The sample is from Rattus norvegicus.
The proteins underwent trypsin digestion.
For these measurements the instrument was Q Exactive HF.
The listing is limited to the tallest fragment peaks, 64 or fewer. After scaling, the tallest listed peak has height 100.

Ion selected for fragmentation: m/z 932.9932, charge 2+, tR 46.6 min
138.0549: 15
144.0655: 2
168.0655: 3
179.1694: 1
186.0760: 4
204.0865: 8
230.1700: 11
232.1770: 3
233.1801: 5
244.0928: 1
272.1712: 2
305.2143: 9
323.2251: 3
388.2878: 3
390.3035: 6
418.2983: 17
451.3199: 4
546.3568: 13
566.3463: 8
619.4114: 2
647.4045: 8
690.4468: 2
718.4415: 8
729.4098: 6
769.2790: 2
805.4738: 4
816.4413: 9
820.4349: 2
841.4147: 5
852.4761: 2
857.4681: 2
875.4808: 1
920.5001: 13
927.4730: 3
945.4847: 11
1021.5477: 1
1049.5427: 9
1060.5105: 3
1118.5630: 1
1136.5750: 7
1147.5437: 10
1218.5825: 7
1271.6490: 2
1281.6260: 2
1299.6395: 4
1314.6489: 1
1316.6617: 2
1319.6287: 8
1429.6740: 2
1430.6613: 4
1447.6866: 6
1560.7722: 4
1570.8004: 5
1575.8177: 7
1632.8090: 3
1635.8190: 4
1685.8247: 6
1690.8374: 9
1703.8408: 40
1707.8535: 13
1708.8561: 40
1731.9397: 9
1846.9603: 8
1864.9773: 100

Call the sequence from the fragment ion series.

The neutral mass is 1863.972 Da for the 2+ precursor at m/z 932.9932.

The y series is read from the C-terminus and starts from water plus a proton (19.018):
y2 566.3463: +547.3285 = possibly D + K(+304.21) (order not shown)
y3 729.4098: +163.0635 = Y
y4 816.4413: +87.0315 = S
y5 945.4847: +129.0434 = E
y6 1060.5105: +115.0258 = D
y7 1147.5437: +87.0332 = S
y8 1218.5825: +71.0388 = A
y9 1319.6287: +101.0462 = T
y10 1447.6866: +128.0579 = Q
What remains between the final y ion and the whole peptide (MH+)? 417.29 = L/I with the terminal +304.21

The b series goes from the N-terminus, and its starting value is a proton (1.007):
b1 418.2983: +417.2910 = L/I with the terminal +304.21
b2 546.3568: +128.0585 = Q
b3 647.4045: +101.0477 = T
b4 718.4415: +71.0370 = A
b5 805.4738: +87.0323 = S
b6 920.5001: +115.0263 = D
b7 1049.5427: +129.0426 = E
b8 1136.5750: +87.0323 = S
b9 1299.6395: +163.0645 = Y
b10 1731.9397: +432.3002 = K(+304.21)
What is left from the last b ion to MH+ less water: 115.03 = D

Sequence matched: (tmtpro)-LQTASDESYK(tmtpro)D (theoretical mass 1863.971 Da). Note that the steps do not separate L from I.

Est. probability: 99%
Fragment matches: 305.2143 [cleaved tag], 390.3035 [a1], 418.2983 [b1], 546.3568 [b2], 566.3463 [y2], 619.4114 [a3], 647.4045 [b3], 690.4468 [a4], 718.4415 [b4], 729.4098 [y3], 805.4738 [b5], 816.4413 [y4], 857.4681 [b10-H2O(2+)], 920.5001 [b6], 927.4730 [y5-H2O], 945.4847 [y5], 1021.5477 [a7], 1049.5427 [b7], 1060.5105 [y6], 1118.5630 [b8-H2O], 1136.5750 [b8], 1147.5437 [y7], 1218.5825 [y8], 1271.6490 [a9], 1281.6260 [b9-H2O], 1299.6395 [b9], 1319.6287 [y9], 1429.6740 [y10-H2O], 1430.6613 [y10-NH3], 1447.6866 [y10], 1731.9397 [b10], 1864.9773 [parent]